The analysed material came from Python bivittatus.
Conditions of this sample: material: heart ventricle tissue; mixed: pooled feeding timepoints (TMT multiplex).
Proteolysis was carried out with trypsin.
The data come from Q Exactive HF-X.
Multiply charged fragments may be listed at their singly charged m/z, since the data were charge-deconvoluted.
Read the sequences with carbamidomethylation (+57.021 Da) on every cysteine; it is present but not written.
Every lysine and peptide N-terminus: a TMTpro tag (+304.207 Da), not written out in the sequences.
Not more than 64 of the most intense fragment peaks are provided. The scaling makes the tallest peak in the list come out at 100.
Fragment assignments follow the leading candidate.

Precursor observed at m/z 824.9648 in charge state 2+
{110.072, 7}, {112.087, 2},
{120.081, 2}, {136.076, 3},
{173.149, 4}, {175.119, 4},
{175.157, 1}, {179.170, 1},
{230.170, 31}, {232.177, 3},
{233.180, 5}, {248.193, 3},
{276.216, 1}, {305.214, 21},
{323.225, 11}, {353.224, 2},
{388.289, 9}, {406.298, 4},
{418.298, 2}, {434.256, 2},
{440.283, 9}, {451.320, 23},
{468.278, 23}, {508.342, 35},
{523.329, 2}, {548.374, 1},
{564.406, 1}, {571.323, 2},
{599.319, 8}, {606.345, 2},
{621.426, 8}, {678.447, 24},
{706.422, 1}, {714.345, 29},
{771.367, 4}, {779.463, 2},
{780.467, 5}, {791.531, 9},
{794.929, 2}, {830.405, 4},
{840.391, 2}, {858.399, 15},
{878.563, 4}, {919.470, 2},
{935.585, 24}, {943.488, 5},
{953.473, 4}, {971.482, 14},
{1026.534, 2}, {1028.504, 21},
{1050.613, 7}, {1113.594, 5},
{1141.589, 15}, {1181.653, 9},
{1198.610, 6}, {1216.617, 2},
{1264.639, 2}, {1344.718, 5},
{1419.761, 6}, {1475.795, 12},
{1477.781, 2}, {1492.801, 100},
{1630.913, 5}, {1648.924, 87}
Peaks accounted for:
451.320 y_1 +K
508.342 y_2 +G
621.426 y_3 +I
678.447 y_4 +G
791.531 y_5 +L
878.563 y_6 +S
935.585 y_7 +G
1050.613 y_8 +D
1181.653 y_9 +M
468.278 b_1 +Y
599.319 b_2 +M
714.345 b_3 +D
771.367 b_4 +G
858.399 b_5 +S
971.482 b_6 +L
1028.504 b_7 +G
1141.589 b_8 +I
1198.610 b_9 +G
840.391 b_5-H2O
953.473 b_6-H2O
440.283 a_1
571.323 a_2
830.405 a_5
943.488 a_6
1113.594 a_8
1648.924 p
136.076 immonium Y
305.214 cleaved tag
Proposed peptide: YMDGSLGIGK, firm, 99%
Modified residues: only the fixed ones
Molecular formula: C61[13C]14H123N13[15N]4O21S
Matched intensity: 63%
Bonds covered: 9 of 9
Source protein: Amine oxidase (LOC103052671, A0A9F2NB53)
Residues: 377-386
Organism: Python bivittatus
Measured neutral mass: 1647.915 Da
Order not shown by the fragments: none